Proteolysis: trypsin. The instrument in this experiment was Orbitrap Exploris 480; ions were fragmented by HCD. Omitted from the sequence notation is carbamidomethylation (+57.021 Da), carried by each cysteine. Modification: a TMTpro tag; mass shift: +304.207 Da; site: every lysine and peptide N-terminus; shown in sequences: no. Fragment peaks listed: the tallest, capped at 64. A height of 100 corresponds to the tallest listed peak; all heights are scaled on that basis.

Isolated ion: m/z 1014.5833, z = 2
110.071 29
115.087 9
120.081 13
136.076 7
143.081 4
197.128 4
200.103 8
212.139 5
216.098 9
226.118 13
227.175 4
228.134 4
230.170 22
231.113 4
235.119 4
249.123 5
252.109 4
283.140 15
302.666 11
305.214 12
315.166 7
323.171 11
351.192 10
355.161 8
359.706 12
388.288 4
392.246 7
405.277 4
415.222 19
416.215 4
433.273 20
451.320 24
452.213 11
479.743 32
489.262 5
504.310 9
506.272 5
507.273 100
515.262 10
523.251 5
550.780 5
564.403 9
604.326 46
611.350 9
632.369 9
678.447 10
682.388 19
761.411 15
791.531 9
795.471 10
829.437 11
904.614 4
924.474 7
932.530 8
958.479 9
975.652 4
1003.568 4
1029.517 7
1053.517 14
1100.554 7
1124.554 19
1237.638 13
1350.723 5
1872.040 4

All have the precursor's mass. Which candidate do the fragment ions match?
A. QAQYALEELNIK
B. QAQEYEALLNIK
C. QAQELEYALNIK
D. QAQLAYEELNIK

The answer is B. Looking at matched b and y ions, we get 9 for A, 15 for B, 10 for C and 9 for D.

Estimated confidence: very high
Fragment matches: 136.08 -> immonium Y, 305.21 -> cleaved tag, 405.28 -> a1, 433.27 -> b1, 451.32 -> y1, 504.31 -> b2, 564.40 -> y2, 632.37 -> b3, 678.45 -> y3, 761.41 -> b4, 791.53 -> y4, 904.61 -> y5, 924.47 -> b5, 975.65 -> y6, 1053.52 -> b6, 1124.55 -> b7, 1237.64 -> b8, 1350.72 -> b9